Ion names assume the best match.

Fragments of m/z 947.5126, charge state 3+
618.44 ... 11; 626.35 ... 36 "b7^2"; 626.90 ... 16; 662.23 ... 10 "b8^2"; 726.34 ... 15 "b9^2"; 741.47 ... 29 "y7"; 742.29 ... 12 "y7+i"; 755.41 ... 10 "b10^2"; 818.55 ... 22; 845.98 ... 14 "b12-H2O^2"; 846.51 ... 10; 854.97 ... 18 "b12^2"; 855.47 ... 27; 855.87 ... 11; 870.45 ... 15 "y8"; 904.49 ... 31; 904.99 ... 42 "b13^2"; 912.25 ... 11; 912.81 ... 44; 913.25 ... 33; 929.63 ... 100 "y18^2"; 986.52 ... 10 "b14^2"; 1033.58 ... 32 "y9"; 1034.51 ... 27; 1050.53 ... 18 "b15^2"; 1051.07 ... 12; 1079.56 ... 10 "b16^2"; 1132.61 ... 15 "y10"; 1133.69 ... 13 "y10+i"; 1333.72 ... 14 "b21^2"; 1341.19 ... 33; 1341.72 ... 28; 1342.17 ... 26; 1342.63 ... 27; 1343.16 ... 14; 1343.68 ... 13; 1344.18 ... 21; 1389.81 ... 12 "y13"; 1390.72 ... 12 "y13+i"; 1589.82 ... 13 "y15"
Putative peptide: [+304.2071]-K[+304.2071]STGGPDAEGSLVYEGPLALDR, probability 0.99
Modifications: a TMTpro tag on the N-terminus and a TMTpro tag on K1
Calculated mass: 2839.5213 Da
Precursor mass error: -1.9 ppm
Cleavages seen: 11 of 21
Source protein: glycogen phosphorylase (KY5_5584, A0A291QG66)
Location: 823-844
Order not fixed by the main ion series: K1-G4, G5-D7, S11-L12, P17-D21

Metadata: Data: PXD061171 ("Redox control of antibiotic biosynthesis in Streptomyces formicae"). Source species: Streptomyces formicae. Recorded for this sample: material: whole-cell biomass; medium: SFM agar; time: 5 days growth. Protease used: trypsin. Instrument: Orbitrap Eclipse (fragmentation by CID). The fragment scans are low resolution (about ±0.5 m/z).